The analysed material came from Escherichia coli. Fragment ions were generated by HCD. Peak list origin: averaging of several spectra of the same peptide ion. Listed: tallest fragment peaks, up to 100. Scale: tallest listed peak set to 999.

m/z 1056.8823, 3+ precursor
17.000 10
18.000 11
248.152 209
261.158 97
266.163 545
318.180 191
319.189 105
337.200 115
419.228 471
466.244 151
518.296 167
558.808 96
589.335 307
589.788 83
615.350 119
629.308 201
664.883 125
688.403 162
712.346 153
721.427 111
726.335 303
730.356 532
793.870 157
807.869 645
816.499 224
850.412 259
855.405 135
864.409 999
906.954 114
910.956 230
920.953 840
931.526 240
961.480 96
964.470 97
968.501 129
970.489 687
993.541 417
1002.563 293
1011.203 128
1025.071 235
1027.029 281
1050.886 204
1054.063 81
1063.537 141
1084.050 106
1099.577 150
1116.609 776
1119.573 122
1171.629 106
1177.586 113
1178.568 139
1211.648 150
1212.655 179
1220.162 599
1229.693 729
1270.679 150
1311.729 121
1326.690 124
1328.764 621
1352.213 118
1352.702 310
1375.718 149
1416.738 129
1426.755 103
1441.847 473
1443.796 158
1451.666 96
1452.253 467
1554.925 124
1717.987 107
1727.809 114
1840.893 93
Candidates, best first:
- HKAEYTPHVDTGDYIIVLNADKVAVTGNK (firm)
Monoisotopic mass: 3167.6251 Da | Share of listed intensity explained: 88% | Bond coverage: 25 of 28 | Order not fixed by the main ion series: T11-D13, N28-K29
Peak annotations:
y2: 261.16
y3: 318.18
y4: 419.23
y5: 518.30
y6: 589.34
y7: 688.40
y8: 816.50
y9: 931.53
y10: 1002.56
y11: 1116.61
y11²⁺: 558.81
y12: 1229.69
y12²⁺: 615.35
y13: 1328.76
y13²⁺: 664.88
y14: 1441.85
y14²⁺: 721.43
y15: 1554.93
y16: 1717.99
y22²⁺: 1171.63
y23²⁺: 1220.16
y24²⁺: 1270.68
y25²⁺: 1352.21
y26²⁺: 1416.74
y27²⁺: 1452.25
y27³⁺: 968.50
y28³⁺: 1011.20
b2: 266.16
b3: 337.20
b4: 466.24
b5: 629.31
b6: 730.36
b8: 964.47
b9: 1063.54
b10: 1178.57
b10²⁺: 589.79
b13: 1451.67
b13²⁺: 726.34
b14²⁺: 807.87
b15: 1727.81
b15²⁺: 864.41
b16: 1840.89
b16²⁺: 920.95
b17²⁺: 970.49
b18²⁺: 1027.03
b19²⁺: 1084.05
b20²⁺: 1119.57
b25²⁺: 1375.72
y11-NH3: 1099.58
y12-NH3: 1212.66
y13-NH3: 1311.73
b2-H2O: 248.15
b3-H2O: 319.19
b6-H2O: 712.35
b15-H2O²⁺: 855.41
b17-H2O²⁺: 961.48
p-H2O³⁺: 1050.89
y25²⁺ 13C: 1352.70